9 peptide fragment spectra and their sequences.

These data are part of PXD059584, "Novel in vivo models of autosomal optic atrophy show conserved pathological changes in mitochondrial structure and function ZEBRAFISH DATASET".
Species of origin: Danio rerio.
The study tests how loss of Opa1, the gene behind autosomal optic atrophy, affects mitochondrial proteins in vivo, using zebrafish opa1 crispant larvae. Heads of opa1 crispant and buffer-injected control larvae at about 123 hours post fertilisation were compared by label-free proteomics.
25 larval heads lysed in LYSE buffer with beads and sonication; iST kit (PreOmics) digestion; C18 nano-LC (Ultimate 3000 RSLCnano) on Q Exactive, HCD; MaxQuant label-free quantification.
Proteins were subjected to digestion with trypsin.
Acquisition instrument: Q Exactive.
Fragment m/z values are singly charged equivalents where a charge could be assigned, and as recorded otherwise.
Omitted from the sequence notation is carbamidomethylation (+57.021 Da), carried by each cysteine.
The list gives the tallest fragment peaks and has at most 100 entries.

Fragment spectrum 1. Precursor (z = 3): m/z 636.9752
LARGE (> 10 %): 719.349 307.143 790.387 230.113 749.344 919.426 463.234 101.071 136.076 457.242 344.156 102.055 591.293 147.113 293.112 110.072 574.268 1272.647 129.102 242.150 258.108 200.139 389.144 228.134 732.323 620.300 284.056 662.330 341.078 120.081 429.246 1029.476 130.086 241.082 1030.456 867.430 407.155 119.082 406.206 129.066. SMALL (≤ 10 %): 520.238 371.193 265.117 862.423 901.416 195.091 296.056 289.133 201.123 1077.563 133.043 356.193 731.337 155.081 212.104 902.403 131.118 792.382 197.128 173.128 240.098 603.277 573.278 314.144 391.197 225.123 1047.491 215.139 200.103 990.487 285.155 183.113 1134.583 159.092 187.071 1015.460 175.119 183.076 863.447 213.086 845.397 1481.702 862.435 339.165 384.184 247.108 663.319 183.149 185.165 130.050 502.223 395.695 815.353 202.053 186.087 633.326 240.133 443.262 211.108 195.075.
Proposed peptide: TQNIYELQEAGAQGVCK
Match probability: 0.99
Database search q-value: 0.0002 | Neutral mass: 1907.904 Da
Fragment matches: {"y1": 147.113, "y2": 307.143, "y3": 406.206, "y4": 463.234, "y5": 591.293, "y6": 662.330, "y7": 719.349, "y8": 790.387, "y8²⁺": 395.695, "y9": 919.426, "y10": 1047.491, "b2": 230.113, "b3": 344.156, "b4": 457.242, "b5": 620.300, "b6": 749.344, "b7": 862.435, "b8": 990.487, "y1-H2O": 129.102, "y1-NH3": 130.086, "y2-H2O": 289.133, "y5-NH3": 574.268, "y9-H2O": 901.416, "y9-NH3": 902.403, "y10-H2O": 1029.476, "y10-NH3": 1030.456, "b2-H2O": 212.104, "b2-NH3": 213.086, "b5-NH3": 603.277, "b6-H2O": 731.337, "b6-NH3": 732.323, "b7-NH3": 845.397, "a4": 429.246, "int(AG)": 129.066, "int(QG)": 186.087, "int(AQ)": 200.103, "int(NI-CO)": 200.139, "int(NI)": 228.134, "int(QE-H2O)": 240.098, "int(LQ)": 242.150, "int(QE)": 258.108, "int(YE-CO)": 265.117, "int(QGV)": 285.155, "int(YE)": 293.112, "int(GAQG)": 314.144, "int(QNI)": 356.193, "int(ELQ)": 371.193, "int(NIY)": 391.197, "int(NIYE)": 520.238, "Q immonium": 101.071, "E immonium": 102.055, "C(cam) immonium": 133.043, "Y immonium": 136.076}

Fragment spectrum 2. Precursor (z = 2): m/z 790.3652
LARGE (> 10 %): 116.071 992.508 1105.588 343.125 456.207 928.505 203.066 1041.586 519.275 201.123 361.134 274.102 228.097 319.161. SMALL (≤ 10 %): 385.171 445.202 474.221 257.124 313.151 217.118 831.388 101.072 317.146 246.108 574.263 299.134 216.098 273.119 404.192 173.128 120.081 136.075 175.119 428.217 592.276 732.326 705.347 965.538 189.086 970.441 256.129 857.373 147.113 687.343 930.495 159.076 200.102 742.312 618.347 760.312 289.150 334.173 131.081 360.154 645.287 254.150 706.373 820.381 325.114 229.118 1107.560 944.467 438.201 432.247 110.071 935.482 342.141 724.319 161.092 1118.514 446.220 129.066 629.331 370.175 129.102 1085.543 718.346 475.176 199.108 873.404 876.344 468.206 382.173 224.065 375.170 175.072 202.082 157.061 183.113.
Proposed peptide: DIEDYIVAQENDR
Match probability: 0.90
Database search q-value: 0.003 | Neutral mass: 1578.716 Da
Fragment matches: {"y1": 175.119, "y3": 404.192, "y6": 732.326, "y7": 831.388, "y8": 944.467, "y9": 1107.560, "b2": 229.118, "y2-NH3": 273.119, "a2": 201.123, "Q immonium": 101.072, "Y immonium": 136.075}

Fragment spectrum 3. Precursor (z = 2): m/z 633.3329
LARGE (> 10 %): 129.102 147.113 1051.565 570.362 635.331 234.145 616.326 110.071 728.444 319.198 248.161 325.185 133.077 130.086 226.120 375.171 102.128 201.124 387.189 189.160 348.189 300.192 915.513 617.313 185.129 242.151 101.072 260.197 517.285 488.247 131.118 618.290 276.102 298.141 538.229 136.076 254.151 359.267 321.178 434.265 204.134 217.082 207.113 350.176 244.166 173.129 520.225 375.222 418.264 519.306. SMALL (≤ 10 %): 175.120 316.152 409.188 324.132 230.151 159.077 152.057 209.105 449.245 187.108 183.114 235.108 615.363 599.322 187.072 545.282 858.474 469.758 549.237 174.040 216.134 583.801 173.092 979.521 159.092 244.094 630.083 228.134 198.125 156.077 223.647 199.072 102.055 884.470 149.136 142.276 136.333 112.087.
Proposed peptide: VDHGEPIGRGTK
Match probability: 0.98
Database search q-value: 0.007 | Neutral mass: 1264.651 Da
Fragment matches: {"y1": 147.113, "y2": 248.161, "y7": 728.444, "y10": 1051.565, "y11²⁺": 583.801, "b4": 409.188, "b5": 538.229, "y1-H2O": 129.102, "y1-NH3": 130.086, "y2-H2O": 230.151, "y9-NH3²⁺": 449.245, "y10-H2O²⁺": 517.285, "b5-H2O": 520.225, "a2": 187.108, "int(HGE)": 324.132, "E immonium": 102.055, "H immonium": 110.071, "R-NH3 immonium": 112.087}

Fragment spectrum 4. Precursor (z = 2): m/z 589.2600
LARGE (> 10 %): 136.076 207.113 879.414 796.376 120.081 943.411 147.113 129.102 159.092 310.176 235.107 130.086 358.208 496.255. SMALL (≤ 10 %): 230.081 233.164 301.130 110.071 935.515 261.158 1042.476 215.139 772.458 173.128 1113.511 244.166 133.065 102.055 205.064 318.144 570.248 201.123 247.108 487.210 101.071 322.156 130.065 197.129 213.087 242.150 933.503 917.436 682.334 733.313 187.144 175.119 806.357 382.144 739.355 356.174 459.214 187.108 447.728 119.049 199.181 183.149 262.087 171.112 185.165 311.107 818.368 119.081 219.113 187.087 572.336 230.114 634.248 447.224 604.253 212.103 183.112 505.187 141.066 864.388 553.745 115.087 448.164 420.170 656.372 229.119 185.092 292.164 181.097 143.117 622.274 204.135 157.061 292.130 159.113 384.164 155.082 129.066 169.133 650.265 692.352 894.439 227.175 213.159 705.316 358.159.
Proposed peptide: AYM[+15.9949]GGWWYK
Match probability: 0.99
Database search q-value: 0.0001 | Neutral mass: 1176.505 Da
Fragment matches: {"y1": 147.113, "y2": 310.176, "y3": 496.255, "y4": 682.334, "y5": 739.355, "y6": 796.376, "y7": 943.411, "y8²⁺": 553.745, "b2": 235.107, "b3": 382.144, "y1-H2O": 129.102, "y1-NH3": 130.086, "y2-H2O": 292.164, "y7-CH4SO": 879.414, "y8-CH4SO": 1042.476, "b3-CH4SO": 318.144, "a2": 207.113, "int(M[+15.9949]G)": 205.064, "int(M[+15.9949]GG)": 262.087, "int(GGW)": 301.130, "int(YM[+15.9949])": 311.107, "int(M[+15.9949]GGW)": 448.164, "int(GGWW)": 487.210, "Y immonium": 136.076, "W immonium": 159.092}

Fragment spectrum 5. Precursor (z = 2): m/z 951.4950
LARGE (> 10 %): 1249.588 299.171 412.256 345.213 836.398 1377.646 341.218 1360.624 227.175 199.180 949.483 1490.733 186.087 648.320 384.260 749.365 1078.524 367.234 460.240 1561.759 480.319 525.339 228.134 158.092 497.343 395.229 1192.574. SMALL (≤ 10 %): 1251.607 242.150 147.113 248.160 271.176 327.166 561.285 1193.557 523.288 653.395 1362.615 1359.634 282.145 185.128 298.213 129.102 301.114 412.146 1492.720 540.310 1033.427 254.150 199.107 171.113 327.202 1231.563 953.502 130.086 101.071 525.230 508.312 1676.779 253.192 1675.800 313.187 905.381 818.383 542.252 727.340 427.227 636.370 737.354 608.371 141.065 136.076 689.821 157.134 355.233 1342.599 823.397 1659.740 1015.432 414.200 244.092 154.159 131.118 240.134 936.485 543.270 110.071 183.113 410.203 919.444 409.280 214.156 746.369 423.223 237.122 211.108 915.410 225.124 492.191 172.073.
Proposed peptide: ILNALQGNEISTSTDPTK
Match probability: 0.99
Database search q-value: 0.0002 | Neutral mass: 1900.975 Da
Fragment matches: {"y1": 147.113, "y2": 248.160, "y3": 345.213, "y4": 460.240, "y5": 561.285, "y6": 648.320, "y7": 749.365, "y8": 836.398, "y9": 949.483, "y10": 1078.524, "y11": 1192.574, "y12": 1249.588, "y13": 1377.646, "y14": 1490.733, "y15": 1561.759, "y16": 1675.800, "b2": 227.175, "b3": 341.218, "b4": 412.256, "b5": 525.339, "b6": 653.395, "b9": 953.502, "y1-H2O": 129.102, "y1-NH3": 130.086, "y3-H2O": 327.202, "y8-H2O": 818.383, "y13-H2O": 1359.634, "y13-NH3": 1360.624, "y14-NH3²⁺": 737.354, "b4-NH3": 395.229, "b5-NH3": 508.312, "b6-NH3": 636.370, "b9-NH3": 936.485, "a2": 199.180, "a4": 384.260, "a5": 497.343, "int(AL-CO)": 157.134, "int(NA-CO)": 158.092, "int(PT-CO)": 171.113, "int(GN)": 172.073, "int(AL)": 185.128, "int(NA)": 186.087, "int(PT)": 199.107, "int(LQ-CO)": 214.156, "int(LN)": 228.134, "int(LQ)": 242.150, "int(NE)": 244.092, "int(LNA)": 299.171, "int(GNE)": 301.114, "int(ALQ)": 313.187, "int(GNEI)": 414.200, "int(NALQ)": 427.227, "Q immonium": 101.071}

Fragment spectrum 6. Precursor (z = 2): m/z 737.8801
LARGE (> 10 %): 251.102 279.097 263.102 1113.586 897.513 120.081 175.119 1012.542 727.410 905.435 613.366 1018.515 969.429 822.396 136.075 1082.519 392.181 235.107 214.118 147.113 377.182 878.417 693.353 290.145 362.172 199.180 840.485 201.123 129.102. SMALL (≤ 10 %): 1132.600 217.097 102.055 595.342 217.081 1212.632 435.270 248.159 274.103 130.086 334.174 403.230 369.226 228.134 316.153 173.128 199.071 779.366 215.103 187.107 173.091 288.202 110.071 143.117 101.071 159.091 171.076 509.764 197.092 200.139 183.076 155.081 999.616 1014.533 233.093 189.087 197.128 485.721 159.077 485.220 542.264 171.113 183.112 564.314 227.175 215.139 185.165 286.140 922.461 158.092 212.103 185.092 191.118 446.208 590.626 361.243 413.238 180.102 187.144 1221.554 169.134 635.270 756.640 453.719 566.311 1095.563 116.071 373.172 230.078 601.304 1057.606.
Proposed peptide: FDVTDGINPLIDR
Match probability: 0.99
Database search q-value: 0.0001 | Neutral mass: 1473.746 Da
Fragment matches: {"y1": 175.119, "y2": 290.145, "y3": 403.230, "y5": 613.366, "y6": 727.410, "y7": 840.485, "y8": 897.513, "y9": 1012.542, "y10": 1113.586, "b2": 263.102, "b3": 362.172, "b6": 635.270, "y1-NH3": 158.092, "a2": 235.107, "a3": 334.174, "int(TDG)": 274.103, "int(DGI)": 286.140, "int(DVT)": 316.153, "int(VTDG)": 373.172, "F immonium": 120.081}

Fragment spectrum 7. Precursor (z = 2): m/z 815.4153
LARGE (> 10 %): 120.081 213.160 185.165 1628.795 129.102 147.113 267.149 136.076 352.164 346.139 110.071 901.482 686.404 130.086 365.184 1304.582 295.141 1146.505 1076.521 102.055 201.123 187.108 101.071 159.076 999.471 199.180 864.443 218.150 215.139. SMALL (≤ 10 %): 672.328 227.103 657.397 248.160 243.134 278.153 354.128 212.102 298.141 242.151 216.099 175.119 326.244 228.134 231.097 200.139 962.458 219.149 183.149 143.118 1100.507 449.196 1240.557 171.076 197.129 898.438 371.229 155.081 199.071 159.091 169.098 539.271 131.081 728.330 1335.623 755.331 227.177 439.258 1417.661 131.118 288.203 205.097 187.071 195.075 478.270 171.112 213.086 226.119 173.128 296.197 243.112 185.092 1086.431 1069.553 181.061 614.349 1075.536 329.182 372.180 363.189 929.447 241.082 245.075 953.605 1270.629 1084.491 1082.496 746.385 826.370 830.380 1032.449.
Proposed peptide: VLLSAM[+15.9949]TENTYLMK
Match probability: 0.99
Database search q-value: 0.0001 | Neutral mass: 1628.816 Da
Fragment matches: {"y1": 147.113, "y2": 278.153, "y7": 898.438, "y8": 999.471, "y9": 1146.505, "y11": 1304.582, "y12": 1417.661, "b2": 213.160, "b3": 326.244, "b10": 1076.521, "y1-H2O": 129.102, "y1-NH3": 130.086, "a2": 185.165, "E immonium": 102.055, "Y immonium": 136.076}

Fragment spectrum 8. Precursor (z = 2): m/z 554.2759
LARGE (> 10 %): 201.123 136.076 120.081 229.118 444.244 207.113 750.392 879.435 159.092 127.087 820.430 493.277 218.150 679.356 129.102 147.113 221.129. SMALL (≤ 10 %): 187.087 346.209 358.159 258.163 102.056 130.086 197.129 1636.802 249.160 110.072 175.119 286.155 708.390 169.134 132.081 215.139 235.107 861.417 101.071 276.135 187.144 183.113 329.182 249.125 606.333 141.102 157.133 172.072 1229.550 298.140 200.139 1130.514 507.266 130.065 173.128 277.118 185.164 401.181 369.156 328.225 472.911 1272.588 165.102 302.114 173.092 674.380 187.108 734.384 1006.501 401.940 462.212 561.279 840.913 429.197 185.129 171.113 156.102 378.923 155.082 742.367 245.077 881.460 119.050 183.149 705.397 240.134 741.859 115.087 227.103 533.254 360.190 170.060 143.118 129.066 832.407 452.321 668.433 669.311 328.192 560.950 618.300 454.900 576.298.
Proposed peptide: DLEAWFQAK
Match probability: 0.99
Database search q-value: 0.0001 | Neutral mass: 1106.537 Da
Fragment matches: {"y1": 147.113, "y2": 218.150, "y3": 346.209, "y4": 493.277, "y5": 679.356, "y6": 750.392, "y7": 879.435, "b2": 229.118, "b3": 358.159, "b4": 429.197, "y1-H2O": 129.102, "y1-NH3": 130.086, "y2-H2O": 200.139, "y3-NH3": 329.182, "y7-H2O": 861.417, "a2": 201.123, "int(FQ)": 276.135, "int(WFQ)": 462.212, "int(AWFQ)": 533.254, "Q immonium": 101.071, "E immonium": 102.056, "F immonium": 120.081, "W immonium": 159.092}

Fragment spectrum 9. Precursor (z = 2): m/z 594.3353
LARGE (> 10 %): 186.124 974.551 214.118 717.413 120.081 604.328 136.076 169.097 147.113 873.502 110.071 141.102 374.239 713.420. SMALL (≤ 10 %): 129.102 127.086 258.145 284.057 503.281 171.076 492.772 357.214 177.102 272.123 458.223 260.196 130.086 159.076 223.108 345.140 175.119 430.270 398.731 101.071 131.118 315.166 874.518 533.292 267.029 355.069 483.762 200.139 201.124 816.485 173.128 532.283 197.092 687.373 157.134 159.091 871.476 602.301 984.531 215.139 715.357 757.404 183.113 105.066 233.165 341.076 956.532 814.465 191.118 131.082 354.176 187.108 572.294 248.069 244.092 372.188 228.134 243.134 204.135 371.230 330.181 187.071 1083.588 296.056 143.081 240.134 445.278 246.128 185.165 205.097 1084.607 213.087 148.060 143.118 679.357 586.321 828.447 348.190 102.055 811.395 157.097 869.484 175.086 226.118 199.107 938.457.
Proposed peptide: NVTGVITENIK
Match probability: 0.99
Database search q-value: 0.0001 | Neutral mass: 1186.656 Da
Fragment matches: {"y1": 147.113, "y2": 260.196, "y3": 374.239, "y4": 503.281, "y5": 604.328, "y6": 717.413, "y7": 816.485, "y8": 873.502, "y9": 974.551, "b2": 214.118, "b3": 315.166, "b4": 372.188, "y1-H2O": 129.102, "y1-NH3": 130.086, "y3-NH3": 357.214, "y5-H2O": 586.321, "y9-H2O": 956.532, "b2-NH3": 197.092, "b4-H2O": 354.176, "a2": 186.124, "int(TG-CO)": 131.082, "int(GV)": 157.097, "int(TG)": 159.076, "int(VT-CO)": 173.128, "int(VT-H2O)": 183.113, "int(NI-CO)": 200.139, "int(VT)": 201.124, "int(IT)": 215.139, "int(NI)": 228.134, "int(VTG-H2O)": 240.134, "int(EN)": 244.092, "int(VTG)": 258.145, "int(TEN)": 345.140, "int(TGVI)": 371.230, "int(ITEN)": 458.223, "E immonium": 102.055}